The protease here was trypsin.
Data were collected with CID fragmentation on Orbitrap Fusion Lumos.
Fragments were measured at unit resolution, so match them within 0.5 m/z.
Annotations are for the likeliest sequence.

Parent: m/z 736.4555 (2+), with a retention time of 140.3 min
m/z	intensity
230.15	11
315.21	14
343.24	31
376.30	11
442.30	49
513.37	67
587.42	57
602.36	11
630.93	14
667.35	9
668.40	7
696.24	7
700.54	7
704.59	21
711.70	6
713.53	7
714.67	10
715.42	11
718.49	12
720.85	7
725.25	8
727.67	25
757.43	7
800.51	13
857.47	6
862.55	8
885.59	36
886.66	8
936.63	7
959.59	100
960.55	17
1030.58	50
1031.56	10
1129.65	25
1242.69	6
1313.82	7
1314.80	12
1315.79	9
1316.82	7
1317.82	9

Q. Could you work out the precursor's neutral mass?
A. It comes to 1470.896 Da, via (m/z − 1.00728) × 2.

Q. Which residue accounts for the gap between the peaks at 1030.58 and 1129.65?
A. The spacing comes out at 99.07. That corresponds to valine (V), residue mass 99.07.

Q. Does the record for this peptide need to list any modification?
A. Yes, the peptide has a TMT 6/10/11-plex tag on the N-terminus and a TMT 6/10/11-plex tag on K9.

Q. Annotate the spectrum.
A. 315.21 -> a(1), 343.24 -> b(1), 376.30 -> y(1), 442.30 -> b(2), 513.37 -> b(3), 587.42 -> y(3), 715.42 -> y(4), 727.67 -> p-H2O^2, 757.43 -> b(5), 857.47 -> a(6), 862.55 -> y(5), 885.59 -> b(6), 886.66 -> b(6) isotope, 959.59 -> y(6), 960.55 -> y(6) isotope, 1030.58 -> y(7), 1031.56 -> y(7) isotope, 1129.65 -> y(8)

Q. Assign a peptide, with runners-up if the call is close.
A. (tmt)-LVAPFQPNK(tmt) (confidence 0.99)

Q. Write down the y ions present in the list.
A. y1, y3, y4, y5, y6, y7 and y8.

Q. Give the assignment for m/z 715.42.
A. The annotation at m/z 715.42 is y(4), which stands for the last 4 residues (QPNK), charge 1+.

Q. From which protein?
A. Protein FAM83A (Fam83a, Q8K2P2), residues 304 to 312.